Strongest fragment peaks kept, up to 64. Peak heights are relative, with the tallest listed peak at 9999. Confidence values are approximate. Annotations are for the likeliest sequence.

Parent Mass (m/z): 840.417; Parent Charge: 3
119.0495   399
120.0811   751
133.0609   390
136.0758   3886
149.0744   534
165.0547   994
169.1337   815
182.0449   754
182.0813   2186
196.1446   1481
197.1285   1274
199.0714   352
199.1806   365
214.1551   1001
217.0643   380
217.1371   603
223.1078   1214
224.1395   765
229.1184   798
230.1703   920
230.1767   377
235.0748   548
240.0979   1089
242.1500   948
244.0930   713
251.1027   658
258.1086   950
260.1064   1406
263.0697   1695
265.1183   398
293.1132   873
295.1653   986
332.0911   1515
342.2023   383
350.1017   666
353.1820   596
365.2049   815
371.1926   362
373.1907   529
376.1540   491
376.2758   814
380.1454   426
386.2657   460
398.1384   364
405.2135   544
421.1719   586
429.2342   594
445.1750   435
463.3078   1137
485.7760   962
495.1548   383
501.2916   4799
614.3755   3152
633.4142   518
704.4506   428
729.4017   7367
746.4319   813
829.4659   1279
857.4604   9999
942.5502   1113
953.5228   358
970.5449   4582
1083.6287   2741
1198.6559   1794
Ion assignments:
  182.0813 y1+
  295.1653 y2+
  386.2657 b2+
  501.2916 b3+
  614.3755 b4+
  729.4017 b5+
  857.4604 b6+
  970.5449 b7+
  1083.6287 b8+
  1198.6559 b9+
  405.2135 y3-H2O+
  953.5228 b7-NH3+
  829.4659 a6+
  942.5502 a7+
  214.1551 int(QL-CO)
  217.0643 int(M[+15.9949]S-H2O)
  223.1078 int(SY-CO)
  229.1184 int(DL)
  235.0748 int(M[+15.9949]S)
  240.0979 int(EQ-H2O)
  242.1500 int(QL)
  244.0930 int(DQ)
  251.1027 int(SY)
  258.1086 int(EQ)
  260.1064 int(MQ)
  263.0697 int(DM[+15.9949])
  265.1183 int(YE-CO)
  293.1132 int(YE)
  332.0911 int(DM[+15.9949]S-H2O)
  342.2023 int(LLD)
  350.1017 int(DM[+15.9949]S)
  353.1820 int(EQL-H2O)
  371.1926 int(EQL)
  373.1907 int(QLM)
  376.1540 int(LDM[+15.9949])
  380.1454 int(SYE)
  398.1384 int(M[+15.9949]SY)
  421.1719 int(YEQ)
  136.0758 immonium Y
  230.1703 whole tag
Peptide call: [+229.1629]-GVDLDQLLDM[+15.9949]SYEQLMQLY 0.50; [+229.1629]-GVDLDQLLDMSYEQLM[+15.9949]QLY 0.50
Protein: Small ribosomal subunit protein uS19 (RPS15, P62841); Protein's organism: Homo sapiens

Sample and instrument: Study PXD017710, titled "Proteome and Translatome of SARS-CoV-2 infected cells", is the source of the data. The sample was taken from Homo sapiens. The sample: run type: fraction series; material: cells; fraction: 5. Cleaved with trypsin. Tandem mass spectra were obtained on Q Exactive HF by means of HCD fragmentation.